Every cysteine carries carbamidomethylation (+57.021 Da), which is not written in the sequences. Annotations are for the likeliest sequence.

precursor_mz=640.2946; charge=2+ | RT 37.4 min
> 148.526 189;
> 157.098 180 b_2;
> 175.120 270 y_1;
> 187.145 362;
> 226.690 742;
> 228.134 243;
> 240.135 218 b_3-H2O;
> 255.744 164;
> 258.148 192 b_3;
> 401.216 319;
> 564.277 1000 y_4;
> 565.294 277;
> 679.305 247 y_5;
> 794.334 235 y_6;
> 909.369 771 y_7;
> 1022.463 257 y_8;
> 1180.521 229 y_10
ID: VGTIDDDPEYR [99%]
Modified residues: none
Formula: C54H82N14O22
Calculated mass: 1278.5728 Da
Share of listed intensity explained: 61%
Bond coverage: 8 of 10
From protein: Regulator of nonsense transcripts 3B (UPF3B, Q9BZI7)
Position in protein: 151-161
Measured neutral mass: 1278.575 Da
Order not fixed by the main ion series: P8-Y10

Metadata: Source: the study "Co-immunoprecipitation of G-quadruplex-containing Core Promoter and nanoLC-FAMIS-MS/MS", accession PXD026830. Taxonomy: Homo sapiens. The peptides come from proteins digested with trypsin. Instrument used: Orbitrap Exploris 480. Fragmentation used: HCD.